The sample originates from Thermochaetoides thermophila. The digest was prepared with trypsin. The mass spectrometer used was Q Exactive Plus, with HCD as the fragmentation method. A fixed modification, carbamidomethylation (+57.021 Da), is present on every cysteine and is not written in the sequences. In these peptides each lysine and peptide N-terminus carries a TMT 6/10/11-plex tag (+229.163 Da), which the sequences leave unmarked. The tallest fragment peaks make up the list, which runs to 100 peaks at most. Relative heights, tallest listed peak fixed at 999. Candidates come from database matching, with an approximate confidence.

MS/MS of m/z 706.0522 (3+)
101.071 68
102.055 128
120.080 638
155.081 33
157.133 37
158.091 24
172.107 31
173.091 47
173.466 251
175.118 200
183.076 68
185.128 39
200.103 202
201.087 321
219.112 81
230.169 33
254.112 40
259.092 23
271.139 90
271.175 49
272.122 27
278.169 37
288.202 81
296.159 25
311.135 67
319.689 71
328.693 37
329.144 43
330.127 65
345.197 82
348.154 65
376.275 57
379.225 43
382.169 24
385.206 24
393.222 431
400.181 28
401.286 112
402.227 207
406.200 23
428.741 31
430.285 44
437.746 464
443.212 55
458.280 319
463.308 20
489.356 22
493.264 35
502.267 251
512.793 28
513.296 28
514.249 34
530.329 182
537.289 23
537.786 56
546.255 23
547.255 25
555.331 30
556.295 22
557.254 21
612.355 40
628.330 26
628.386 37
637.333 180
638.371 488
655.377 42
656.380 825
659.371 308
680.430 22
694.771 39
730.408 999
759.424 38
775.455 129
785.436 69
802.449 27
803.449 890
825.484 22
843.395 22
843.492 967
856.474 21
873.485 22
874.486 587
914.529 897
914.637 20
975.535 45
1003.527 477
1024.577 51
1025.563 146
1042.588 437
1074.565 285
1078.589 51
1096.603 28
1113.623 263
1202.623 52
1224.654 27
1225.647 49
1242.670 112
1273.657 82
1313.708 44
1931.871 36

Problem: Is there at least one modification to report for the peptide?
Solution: Yes, list deamidation on Q14.

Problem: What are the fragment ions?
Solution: 175.118 y1; 288.202 y2; 401.286 y3; 530.329 y4; 659.371 y5; 730.408 y6; 843.492 y7; 914.529 y8; 1042.588 y9; 1113.623 y10; 1242.670 y11; 1313.708 y12; 345.197 b1; 458.280 b2; 555.331 b3; 656.380 b4; 803.449 b5; 874.486 b6; 1003.527 b7; 1074.565 b8; 1202.623 b9; 1273.657 b10; 158.091 y1-NH3; 271.175 y2-NH3; 825.484 y7-H2O; 1024.577 y9-H2O; 1025.563 y9-NH3; 512.793 y9-H2O++; 1096.603 y10-NH3; 1224.654 y11-H2O; 1225.647 y11-NH3; 638.371 b4-H2O; 785.436 b5-H2O; 856.474 b6-H2O; 430.285 a2; 628.386 a4; 775.455 a5; 975.535 a7; 157.133 AI-CO internal; 172.107 AQ-CO internal; 173.091 AE-CO internal; 183.076 AE-H2O internal; 185.128 AI internal; 200.103 AQ internal; 201.087 AE internal; 219.112 FA internal; 254.112 AEA-H2O internal; 259.092 EQ[Deamidated] internal; 271.139 AQA internal; 272.122 AEA internal; 311.135 EAQ-H2O internal; 329.144 EAQ internal; 330.127 AEQ[Deamidated] internal; 348.154 FAE internal; 385.206 AIAE internal; 400.181 AEAQ internal; 443.212 IAEQ[Deamidated] internal; 546.255 PTFAE internal; 101.071 imm Q; 102.055 imm E; 120.080 imm F; 230.169 tag ion; 513.296 y9-H2O++ isotope

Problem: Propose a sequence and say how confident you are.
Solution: DLPTFAEAQAIAEQ[Deamidated]IIR
Confidence: firm, 99%

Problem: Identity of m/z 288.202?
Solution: That peak, m/z 288.202, is y2: the last 2 residues (IR), charge 1+.

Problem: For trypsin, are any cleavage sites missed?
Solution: No, none.

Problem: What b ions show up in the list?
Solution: b1, b2, b3, b4, b5, b6, b7, b8, b9 and b10.